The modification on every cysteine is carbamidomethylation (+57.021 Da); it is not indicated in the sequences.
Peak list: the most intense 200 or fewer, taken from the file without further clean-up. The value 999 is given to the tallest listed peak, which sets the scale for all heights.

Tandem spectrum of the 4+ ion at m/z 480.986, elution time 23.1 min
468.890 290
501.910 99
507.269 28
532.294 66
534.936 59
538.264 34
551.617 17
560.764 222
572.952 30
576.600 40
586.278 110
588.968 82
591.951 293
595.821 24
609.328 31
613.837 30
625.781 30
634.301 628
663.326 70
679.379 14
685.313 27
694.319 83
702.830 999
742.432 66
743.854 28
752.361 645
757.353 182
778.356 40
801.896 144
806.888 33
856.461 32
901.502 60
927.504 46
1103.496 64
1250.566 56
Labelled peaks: 663.326 -> y5 | 778.356 -> y6 | 560.764 -> y9++ | 634.301 -> y10++ | 702.830 -> y11++ | 468.890 -> y11+++ | 752.361 -> y12++ | 501.910 -> y12+++ | 801.896 -> y13++ | 534.936 -> y13+++ | 572.952 -> y14+++ | 591.951 -> y15+++ | 1103.496 -> y9-NH3 | 1250.566 -> y10-NH3 | 625.781 -> y10-NH3++ | 694.319 -> y11-NH3++ | 743.854 -> y12-NH3++
Rank 1: FGNVVHFGERDCSIQR
Assignment confidence: firm
PTMs: only the fixed ones
Molecular formula: C82H125N27O25S
Calculated monoisotopic mass: 1919.9061 Da
Backbone bonds with an ion: 9 of 15
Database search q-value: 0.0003
Observed mass: 1919.915 Da
Order not fixed by the main ion series: G8-R10, C12-R16

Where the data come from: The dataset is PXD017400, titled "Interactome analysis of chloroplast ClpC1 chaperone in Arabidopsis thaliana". Sample species: Arabidopsis thaliana. Experimental condition: material: rosette leaf, StrepTactin affinity eluate. The peptides come from proteins digested with trypsin. The instrument in this experiment was Q Exactive.